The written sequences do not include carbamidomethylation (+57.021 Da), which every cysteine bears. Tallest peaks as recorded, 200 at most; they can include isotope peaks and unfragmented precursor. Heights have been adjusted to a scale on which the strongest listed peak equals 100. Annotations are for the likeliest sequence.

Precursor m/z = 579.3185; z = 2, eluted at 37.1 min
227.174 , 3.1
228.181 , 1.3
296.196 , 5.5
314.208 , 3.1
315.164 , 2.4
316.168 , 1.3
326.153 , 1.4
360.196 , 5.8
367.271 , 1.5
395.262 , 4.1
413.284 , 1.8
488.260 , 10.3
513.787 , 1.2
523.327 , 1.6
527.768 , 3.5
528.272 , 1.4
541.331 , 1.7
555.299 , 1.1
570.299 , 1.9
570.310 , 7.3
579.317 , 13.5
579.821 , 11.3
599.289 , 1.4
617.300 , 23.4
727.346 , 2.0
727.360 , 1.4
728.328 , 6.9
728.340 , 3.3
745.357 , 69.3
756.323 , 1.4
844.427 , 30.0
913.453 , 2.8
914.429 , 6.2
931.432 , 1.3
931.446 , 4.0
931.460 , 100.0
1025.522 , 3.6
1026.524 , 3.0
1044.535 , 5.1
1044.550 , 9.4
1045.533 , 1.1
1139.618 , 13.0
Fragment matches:
360.196  y3 +GQR
488.260  y4 +Q
617.300  y5 +E
745.357  y6 +Q
844.427  y7 +V
931.460  y8 +S
1044.550  y9 +L
227.174  b2 +LL
314.208  b3 +S
413.284  b4 +V
541.331  b5 +Q
599.289  y5-H2O
727.346  y6-H2O
728.328  y6-NH3
913.453  y8-H2O
914.429  y8-NH3
296.196  b3-H2O
395.262  b4-H2O
523.327  b5-H2O
570.310  prec-H2O++
579.317  prec++
315.164  internal SVQ
579.821  prec++ isotope
First choice: LLSVQEQGQR
Estimated probability: 0.99
PTMs: none; Theoretical neutral mass: 1156.6200 Da; Error: +2.1 ppm; Cleavages seen: 7 of 9; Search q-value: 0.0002; Residues whose order the peaks leave open: G8-R10

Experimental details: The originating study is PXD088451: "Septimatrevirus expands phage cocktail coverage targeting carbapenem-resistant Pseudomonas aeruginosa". Proteins extracted in SDT buffer at 95°C, FASP digestion with trypsin, peptides extracted with formic acid/acetonitrile into PEG-preloaded vials; nanoLC (RSLC, 2-column, 108 min) DDA on timsTOF HT. The proteins had been digested by trypsin. Spectra were acquired on timsTOF HT.